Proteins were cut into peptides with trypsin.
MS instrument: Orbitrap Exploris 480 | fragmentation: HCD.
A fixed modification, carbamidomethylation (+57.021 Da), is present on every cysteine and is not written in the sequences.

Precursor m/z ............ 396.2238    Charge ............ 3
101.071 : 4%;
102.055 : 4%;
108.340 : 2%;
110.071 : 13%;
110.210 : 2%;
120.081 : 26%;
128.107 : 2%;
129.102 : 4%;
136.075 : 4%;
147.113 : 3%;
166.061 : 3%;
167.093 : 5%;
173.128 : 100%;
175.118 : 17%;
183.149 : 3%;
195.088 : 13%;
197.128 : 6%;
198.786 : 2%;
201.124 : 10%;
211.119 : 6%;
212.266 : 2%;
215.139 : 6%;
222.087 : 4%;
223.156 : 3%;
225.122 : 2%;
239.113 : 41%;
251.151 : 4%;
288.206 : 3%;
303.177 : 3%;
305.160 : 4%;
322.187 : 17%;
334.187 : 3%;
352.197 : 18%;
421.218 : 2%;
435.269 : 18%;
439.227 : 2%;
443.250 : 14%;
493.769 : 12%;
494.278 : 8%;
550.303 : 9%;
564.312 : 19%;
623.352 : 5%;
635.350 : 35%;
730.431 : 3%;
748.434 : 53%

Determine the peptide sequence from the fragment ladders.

Converting the precursor at m/z 396.2238 (3+) to neutral mass gives 1185.650 Da.

Beginning at water plus a proton (19.018), read the y ions from the C-terminus:
y1 175.118: +156.100 = R
y2 322.187: +147.069 = F
y3 435.269: +113.082 = L/I
y4 564.312: +129.043 = E
y5 635.350: +71.038 = A
y6 748.434: +113.084 = L/I
Subtracting the last y ion from MH+: 438.22 = a stretch that the mass alone does not identify

b ladder, starting at 1.007 for a proton, read from the N-terminus:
b2 201.124: +200.117 = a gap consistent with L/I + S, or T + V
b4 439.227: +238.103 = a gap consistent with H + T
b6 623.352: +184.125 = a gap consistent with A + L/I

That gives [200.117 Da][238.103 Da]LAELFR; these steps do not settle the rest. Mass does not tell L from I, so L stands for either.

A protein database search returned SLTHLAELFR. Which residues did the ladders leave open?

SL accounts for the 200.117 gap (calc. 200.116).
TH accounts for the 238.103 gap (calc. 238.107).
The whole peptide comes to 1185.651 Da, against 1185.650 measured.

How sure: almost certain
What each peak is: 102.055 [imm(E)], 110.071 [imm(H)], 120.081 [imm(F)], 173.128 [a(2)], 175.118 [y(1)], 197.128 [internal LT-H2O], 201.124 [b(2)], 211.119 [internal TH-CO], 215.139 [internal LT], 223.156 [internal HL-CO], 239.113 [internal TH], 251.151 [internal HL], 303.177 [b(6)-H2O 2+], 305.160 [y(2)-NH3], 322.187 [y(2)], 334.187 [internal LTH-H2O], 352.197 [internal LTH], 421.218 [b(4)-H2O], 435.269 [y(3)], 439.227 [b(4)], 443.250 [y(7) 2+], 493.769 [y(8) 2+], 564.312 [y(4)], 623.352 [b(6)], 635.350 [y(5)], 730.431 [y(6)-H2O], 748.434 [y(6)]